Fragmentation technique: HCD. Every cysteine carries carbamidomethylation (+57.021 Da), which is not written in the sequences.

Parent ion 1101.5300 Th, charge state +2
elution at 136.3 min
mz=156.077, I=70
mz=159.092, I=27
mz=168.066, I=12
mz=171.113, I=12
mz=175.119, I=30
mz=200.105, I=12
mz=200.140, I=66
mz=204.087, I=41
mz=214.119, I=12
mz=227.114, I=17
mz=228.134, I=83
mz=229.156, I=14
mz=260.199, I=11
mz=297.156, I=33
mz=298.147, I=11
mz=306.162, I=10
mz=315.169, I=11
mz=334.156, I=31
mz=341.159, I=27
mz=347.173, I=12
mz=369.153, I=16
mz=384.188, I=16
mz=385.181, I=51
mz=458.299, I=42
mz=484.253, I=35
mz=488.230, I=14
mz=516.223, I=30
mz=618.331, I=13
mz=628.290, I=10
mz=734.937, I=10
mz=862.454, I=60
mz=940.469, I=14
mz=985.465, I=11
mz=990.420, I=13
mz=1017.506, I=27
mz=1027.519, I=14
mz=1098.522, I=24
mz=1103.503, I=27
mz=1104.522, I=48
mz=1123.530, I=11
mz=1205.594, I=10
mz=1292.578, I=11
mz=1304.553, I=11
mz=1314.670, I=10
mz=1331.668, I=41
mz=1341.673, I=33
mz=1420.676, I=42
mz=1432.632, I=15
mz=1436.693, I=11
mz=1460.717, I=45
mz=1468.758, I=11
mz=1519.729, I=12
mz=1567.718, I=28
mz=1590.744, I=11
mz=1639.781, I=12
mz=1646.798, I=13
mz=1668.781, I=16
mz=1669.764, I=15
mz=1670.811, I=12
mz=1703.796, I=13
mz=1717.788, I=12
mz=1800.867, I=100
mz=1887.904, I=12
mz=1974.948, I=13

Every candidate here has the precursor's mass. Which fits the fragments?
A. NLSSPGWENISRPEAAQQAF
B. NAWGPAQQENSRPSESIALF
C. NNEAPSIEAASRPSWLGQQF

A (NLSSPGWENISRPEAAQQAF).

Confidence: 0.99
Peak annotations:
ion	m/z
imm. W	159.092
a(2)+	200.140
b(2)+	228.134
b(3)-H2O+	297.156
b(3)+	315.169
internal-PGW	341.159
y(3)-H2O+	347.173
b(4)-H2O+	384.188
y(9)+	1017.506
b(10)+	1098.522
y(10)+	1104.522
y(12)-NH3+	1314.670
y(12)+	1331.668
b(12)+	1341.673
b(13)-H2O+	1420.676
y(13)+	1460.717
y(14)+	1646.798
y(15)+	1703.796
y(16)+	1800.867
y(17)+	1887.904
y(18)+	1974.948